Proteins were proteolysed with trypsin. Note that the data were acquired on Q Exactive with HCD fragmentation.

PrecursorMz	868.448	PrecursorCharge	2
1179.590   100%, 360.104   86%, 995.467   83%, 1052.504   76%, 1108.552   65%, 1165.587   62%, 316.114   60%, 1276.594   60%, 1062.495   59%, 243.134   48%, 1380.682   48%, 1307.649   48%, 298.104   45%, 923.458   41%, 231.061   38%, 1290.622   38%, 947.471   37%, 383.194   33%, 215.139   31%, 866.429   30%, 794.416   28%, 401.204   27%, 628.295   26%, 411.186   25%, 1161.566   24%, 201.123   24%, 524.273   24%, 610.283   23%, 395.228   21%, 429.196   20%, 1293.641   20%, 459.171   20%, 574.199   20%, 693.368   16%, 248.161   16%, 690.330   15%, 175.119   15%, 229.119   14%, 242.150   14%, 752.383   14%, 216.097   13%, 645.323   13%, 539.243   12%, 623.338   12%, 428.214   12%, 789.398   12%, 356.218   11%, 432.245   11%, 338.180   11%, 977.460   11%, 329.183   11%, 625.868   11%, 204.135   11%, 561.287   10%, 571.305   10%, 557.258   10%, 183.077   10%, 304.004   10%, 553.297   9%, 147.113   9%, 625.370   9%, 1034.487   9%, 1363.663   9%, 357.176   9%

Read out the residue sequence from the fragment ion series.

Precursor: m/z 868.448; charge: 2+; neutral mass: 1734.881 Da.

y series read C-terminus first; origin at water plus a proton (19.018):
y1 175.119: +156.101 = R
y2 338.180: +163.061 = Y
y? 693.368: +355.188 = unidentified residues
y? 794.416: +101.048 = T
y? 923.458: +129.042 = E
y? 1052.504: +129.046 = E
y? 1165.587: +113.083 = L/I
y? 1293.641: +128.054 = Q
y? 1380.682: +87.041 = S
Remaining mass between the last y ion and MH+: 355.21 = unidentified residues

b series, N-terminal residue first, counted from a proton (1.007):
b2 243.134: +242.127 = possibly E + L/I, or K + N
b3 356.218: +113.084 = L/I
b5 571.305: +215.087 = possibly N + T, or Q + S

Together the steps give [gap 242.127]LSQLEET[gap 355.188]YR, with each open stretch written as its mass. Each L may be isoleucine.

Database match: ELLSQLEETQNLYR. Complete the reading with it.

Gap 242.127 -> EL (242.127)
Gap 355.188 -> QNL (355.186)
The whole peptide comes to 1734.879 Da, against 1734.881 measured.

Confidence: 99%
Labelled peaks: 175.12 = y(1)+ | 338.18 = y(2)+ | 693.37 = y(5)+ | 794.42 = y(6)+ | 923.46 = y(7)+ | 1052.50 = y(8)+ | 1165.59 = y(9)+ | 1293.64 = y(10)+ | 1380.68 = y(11)+ | 243.13 = b(2)+ | 356.22 = b(3)+ | 571.31 = b(5)+ | 1034.49 = y(8)-H2O+ | 553.30 = b(5)-H2O+ | 215.14 = a(2)+ | 329.18 = int. LSQ